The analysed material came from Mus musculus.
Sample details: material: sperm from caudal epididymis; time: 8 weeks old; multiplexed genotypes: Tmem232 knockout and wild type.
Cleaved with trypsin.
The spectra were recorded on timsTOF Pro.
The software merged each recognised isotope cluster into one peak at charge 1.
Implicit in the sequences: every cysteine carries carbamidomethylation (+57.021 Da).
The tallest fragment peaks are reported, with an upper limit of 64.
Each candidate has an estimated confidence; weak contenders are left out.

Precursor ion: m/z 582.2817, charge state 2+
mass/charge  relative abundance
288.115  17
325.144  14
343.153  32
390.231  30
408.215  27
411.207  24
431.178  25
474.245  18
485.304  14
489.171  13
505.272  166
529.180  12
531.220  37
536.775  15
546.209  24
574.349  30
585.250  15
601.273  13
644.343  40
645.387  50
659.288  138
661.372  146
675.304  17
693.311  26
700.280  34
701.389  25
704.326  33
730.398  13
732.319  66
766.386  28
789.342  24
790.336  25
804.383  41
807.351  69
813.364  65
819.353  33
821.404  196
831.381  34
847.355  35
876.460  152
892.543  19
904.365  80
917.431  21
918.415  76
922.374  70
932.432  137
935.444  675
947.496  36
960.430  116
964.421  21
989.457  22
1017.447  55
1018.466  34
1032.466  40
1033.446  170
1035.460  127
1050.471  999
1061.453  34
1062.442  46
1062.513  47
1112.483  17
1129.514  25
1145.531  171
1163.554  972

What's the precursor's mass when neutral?
From (m/z − 1.00728) × 2 we get 1162.549 Da.

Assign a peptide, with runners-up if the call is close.
* IDNCRPGFGK, probability 99%

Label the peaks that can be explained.
y(9)	1050.471
p	1163.554
y(8)	935.444
y(7)	821.404
y(9)-NH3	1033.446
y(5)	505.272
y(6)	661.372
b(5)	659.288
a(8)	932.432
b(8)	960.430
y(8)-NH3	918.415
b(7)	813.364
b(9)	1017.447
y(7)-NH3	804.383
y(9)-H2O	1032.466
y(6)-NH3	644.343
int. NCR	431.178
y(7)++	411.207
a(9)	989.457
b(3)-H2O	325.144

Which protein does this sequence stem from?
Zona pellucida-binding protein 2 (Zpbp2, Q6X786), residues 274 to 283.